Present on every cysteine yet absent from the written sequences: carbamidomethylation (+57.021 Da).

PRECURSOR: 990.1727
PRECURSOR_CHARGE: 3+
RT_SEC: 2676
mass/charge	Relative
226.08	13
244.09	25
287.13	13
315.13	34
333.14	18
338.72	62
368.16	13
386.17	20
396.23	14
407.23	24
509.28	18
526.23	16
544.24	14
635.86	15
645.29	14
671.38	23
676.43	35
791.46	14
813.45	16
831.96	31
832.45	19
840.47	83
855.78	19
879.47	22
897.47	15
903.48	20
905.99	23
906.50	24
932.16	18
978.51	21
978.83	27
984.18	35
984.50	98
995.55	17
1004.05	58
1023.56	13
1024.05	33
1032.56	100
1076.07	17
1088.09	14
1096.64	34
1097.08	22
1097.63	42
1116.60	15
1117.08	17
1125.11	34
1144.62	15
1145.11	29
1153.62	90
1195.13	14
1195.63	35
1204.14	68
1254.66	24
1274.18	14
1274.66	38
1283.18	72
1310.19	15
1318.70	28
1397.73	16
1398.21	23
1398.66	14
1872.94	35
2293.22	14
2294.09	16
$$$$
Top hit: SSSAAGTTGGQGPVMPQIAPRPEDVVFRR (secure)
Modified residues: none
Mass error: -0.7 ppm
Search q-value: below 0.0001
Taxon: Frankia alni
Observed mass: 2967.496 Da
Fragment assignments:
* 676.43 = y5
* 338.72 = y5++
* 791.46 = y6
* 396.23 = y6++
* 509.28 = y8++
* 635.86 = y10++
* 671.38 = y11++
* 840.47 = y14++
* 905.99 = y15++
* 1004.05 = y17++
* 1032.56 = y18++
* 1125.11 = y20++
* 1153.62 = y21++
* 1204.14 = y22++
* 1254.66 = y23++
* 1283.18 = y24++
* 1318.70 = y25++
* 1397.73 = y27++
* 932.16 = y27+++
* 333.14 = b4
* 903.48 = y7-NH3
* 831.96 = y14-NH3++
* 897.47 = y15-NH3++
* 995.55 = y17-NH3++
* 1023.56 = y18-H2O++
* 1024.05 = y18-NH3++
* 1088.09 = y19-NH3++
* 1116.60 = y20-NH3++
* 1144.62 = y21-H2O++
* 1145.11 = y21-NH3++
* 1195.13 = y22-H2O++
* 1195.63 = y22-NH3++
* 1274.18 = y24-H2O++
* 1274.66 = y24-NH3++
* 1310.19 = y25-NH3++
* 244.09 = b3-H2O
* 315.13 = b4-H2O
* 386.17 = b5-H2O
* 544.24 = b7-H2O
* 645.29 = b8-H2O
* 984.18 = precursor-H2O+++
* 984.50 = precursor-NH3+++
* 287.13 = int(SAAG)

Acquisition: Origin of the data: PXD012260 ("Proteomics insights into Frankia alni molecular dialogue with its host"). Source species: Frankia alni ACN14a. Recorded for this sample: strain: ACN14a. The protein sample was treated with trypsin for digestion. Which instrument? Q Exactive.